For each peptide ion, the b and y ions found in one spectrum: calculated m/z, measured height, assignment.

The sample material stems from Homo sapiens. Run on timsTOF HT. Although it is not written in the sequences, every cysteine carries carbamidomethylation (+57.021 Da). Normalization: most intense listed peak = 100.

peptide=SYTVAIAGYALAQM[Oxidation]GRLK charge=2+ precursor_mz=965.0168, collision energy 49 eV
251.103 ... 46 b2; 352.150 ... 94 b3; 451.219 ... 47 b4
473.319 ... 41 y4; 522.256 ... 73 b5; 620.355 ... 38 y5
635.340 ... 68 b6; 706.377 ... 41 b7; 748.413 ... 79 y6
763.398 ... 62 b8; 819.451 ... 100 y7; 926.462 ... 44 b9
932.535 ... 32 y8; 1003.572 ... 66 y9; 1110.583 ... 63 b11
1166.635 ... 43 y10; 1223.656 ... 37 y11; 1294.694 ... 53 y12
1407.778 ... 26 y13

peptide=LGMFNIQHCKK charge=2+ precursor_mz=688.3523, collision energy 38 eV
275.208 ... 28 y2; 435.238 ... 43 y3; 572.297 ... 20 y4
676.349 ... 100 b6; 700.356 ... 34 y5; 804.407 ... 22 b7
813.440 ... 23 y6; 927.483 ... 16 y7; 1074.551 ... 17 y8
1229.592 ... 18 b10; 1262.613 ... 35 y10

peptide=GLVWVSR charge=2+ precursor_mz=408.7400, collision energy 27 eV
262.151 ... 11 y2; 270.181 ... 3 b3; 361.219 ... 58 y3
456.261 ... 3 b4; 547.299 ... 100 y4; 646.367 ... 48 y5
759.451 ... 4 y6

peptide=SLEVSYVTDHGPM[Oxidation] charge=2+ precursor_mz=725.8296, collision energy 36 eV
330.166 ... 100 b3; 457.186 ... 25 y4; 516.266 ... 18 b5
572.213 ... 69 y5; 673.261 ... 88 y6; 772.329 ... 29 y7
778.398 ... 21 b7; 935.393 ... 24 y8; 1022.425 ... 52 y9
1121.493 ... 16 y10; 1188.553 ... 14 b11; 1250.536 ... 13 y11

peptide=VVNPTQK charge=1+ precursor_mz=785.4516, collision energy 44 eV
275.171 ... 56 y2; 313.187 ... 38 b3; 376.219 ... 40 y3
410.240 ... 66 b4; 473.272 ... 100 y4; 511.287 ... 60 b5
587.315 ... 61 y5; 639.346 ... 32 b6; 686.383 ... 57 y6

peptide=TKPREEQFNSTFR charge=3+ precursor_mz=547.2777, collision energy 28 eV
423.235 ... 78 y3; 510.267 ... 52 y4; 624.310 ... 91 y5
705.842 ... 100 y11^2+; 741.389 ... 67 b6; 771.378 ... 38 y6
869.448 ... 38 b7

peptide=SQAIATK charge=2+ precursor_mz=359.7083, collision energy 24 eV
216.098 ... 16 b2; 248.160 ... 59 y2; 287.135 ... 30 b3
319.198 ... 82 y3; 432.282 ... 50 y4; 503.319 ... 100 y5
631.377 ... 10 y6

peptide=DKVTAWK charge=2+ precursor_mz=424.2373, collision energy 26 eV
244.129 ... 23 b2; 333.192 ... 65 y2; 343.198 ... 17 b3
404.229 ... 39 y3; 444.245 ... 9 b4; 505.277 ... 84 y4
515.282 ... 38 b5; 604.345 ... 100 y5; 701.362 ... 9 b6
732.440 ... 11 y6

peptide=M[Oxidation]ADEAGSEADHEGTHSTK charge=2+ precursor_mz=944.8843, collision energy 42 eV
335.193 ... 48 y3; 463.149 ... 100 b4; 472.251 ... 76 y4
534.186 ... 46 b5; 591.208 ... 23 b6; 630.321 ... 19 y6
678.240 ... 28 b7; 807.283 ... 32 b8; 878.320 ... 36 b9
896.422 ... 41 y8; 993.347 ... 44 b10; 1011.449 ... 40 y9
1082.486 ... 19 y10; 1211.529 ... 29 y11; 1259.448 ... 41 b12
1298.561 ... 21 y12; 1355.582 ... 26 y13; 1426.619 ... 16 y14